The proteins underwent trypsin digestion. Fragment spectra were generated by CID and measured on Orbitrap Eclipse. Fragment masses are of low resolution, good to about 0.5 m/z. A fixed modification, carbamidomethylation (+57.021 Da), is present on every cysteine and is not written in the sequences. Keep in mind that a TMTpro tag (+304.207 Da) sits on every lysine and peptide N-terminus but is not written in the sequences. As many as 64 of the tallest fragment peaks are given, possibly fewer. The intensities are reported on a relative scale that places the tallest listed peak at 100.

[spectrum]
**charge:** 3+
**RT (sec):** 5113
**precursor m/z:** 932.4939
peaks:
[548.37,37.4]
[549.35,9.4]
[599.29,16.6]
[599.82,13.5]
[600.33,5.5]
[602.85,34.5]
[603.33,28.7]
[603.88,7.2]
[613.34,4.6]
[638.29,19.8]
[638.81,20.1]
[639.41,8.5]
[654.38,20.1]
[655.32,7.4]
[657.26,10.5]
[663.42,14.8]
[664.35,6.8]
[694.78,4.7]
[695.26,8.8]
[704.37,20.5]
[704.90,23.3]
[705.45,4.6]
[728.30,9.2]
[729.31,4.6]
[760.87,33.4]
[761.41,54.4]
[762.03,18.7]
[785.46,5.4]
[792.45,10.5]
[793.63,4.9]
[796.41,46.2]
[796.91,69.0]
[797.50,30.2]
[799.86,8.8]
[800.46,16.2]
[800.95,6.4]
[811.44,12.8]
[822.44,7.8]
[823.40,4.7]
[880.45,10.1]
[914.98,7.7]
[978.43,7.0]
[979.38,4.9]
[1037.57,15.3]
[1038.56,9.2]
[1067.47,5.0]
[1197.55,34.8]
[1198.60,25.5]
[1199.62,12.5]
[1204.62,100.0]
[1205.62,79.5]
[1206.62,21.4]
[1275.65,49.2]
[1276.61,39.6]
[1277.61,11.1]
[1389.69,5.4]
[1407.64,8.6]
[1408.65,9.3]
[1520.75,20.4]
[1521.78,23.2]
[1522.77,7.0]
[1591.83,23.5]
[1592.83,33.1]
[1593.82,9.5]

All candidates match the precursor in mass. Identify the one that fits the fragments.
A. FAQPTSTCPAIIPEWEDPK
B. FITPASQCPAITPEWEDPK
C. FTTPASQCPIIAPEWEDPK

Option C. How many b and y ions match? 11 for A, 8 for B and 18 for C.

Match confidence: confident, 99%
Labelled peaks:
mz,ion
548.37,y2
549.35,y2 13C
599.29,b8²⁺
602.85,y7²⁺
638.29,y8²⁺
654.38,b3
655.32,b3 13C
663.42,y3
664.35,y3 13C
694.78,y9²⁺
704.37,b10²⁺
760.87,b11²⁺
792.45,y4
793.63,y4 13C
796.91,b12²⁺
799.86,y11²⁺
822.44,b5
823.40,b5 13C
880.45,y12²⁺
978.43,y5
979.38,y5 13C
1037.57,b7
1038.56,b7 13C
1197.55,b8
1198.60,b8 13C
1204.62,y7
1205.62,y7 13C
1275.65,y8
1276.61,y8 13C
1389.69,b10-H2O
1407.64,b10
1408.65,b10 13C
1520.75,b11
1521.78,b11 13C
1591.83,b12